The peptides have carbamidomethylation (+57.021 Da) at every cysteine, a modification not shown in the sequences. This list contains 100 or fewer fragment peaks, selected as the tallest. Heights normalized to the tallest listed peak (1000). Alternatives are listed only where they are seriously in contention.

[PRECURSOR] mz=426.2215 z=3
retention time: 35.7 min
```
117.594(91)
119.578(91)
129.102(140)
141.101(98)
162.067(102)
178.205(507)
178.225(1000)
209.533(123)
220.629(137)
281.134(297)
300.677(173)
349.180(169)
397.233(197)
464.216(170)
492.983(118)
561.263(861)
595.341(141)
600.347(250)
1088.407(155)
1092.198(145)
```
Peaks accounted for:
y_3 +SSR 349.180
y_4 +D 464.216
y_5 +P 561.263
y_5 2+ 281.134
Candidates, best first: {"SSSVLK(+114.04)PDSSR": "90%"}
Elemental formula: C51H89N17O21
Theoretical neutral mass: 1275.6419 Da
Intensity explained: 30%
Backbone bonds with an ion: 3 of 10
Taxon: Homo sapiens
Residues whose order the peaks leave open: S1-K6, S9-R11

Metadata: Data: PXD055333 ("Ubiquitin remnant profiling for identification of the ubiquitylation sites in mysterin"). The sample under study is from Homo sapiens. Conditions of this sample: strain: HEK293T; material: cells; extract: K-ε-GG ubiquitin remnant peptide enrichment. Proteins were proteolysed with trypsin. Which instrument and fragmentation? Orbitrap Fusion Lumos and HCD.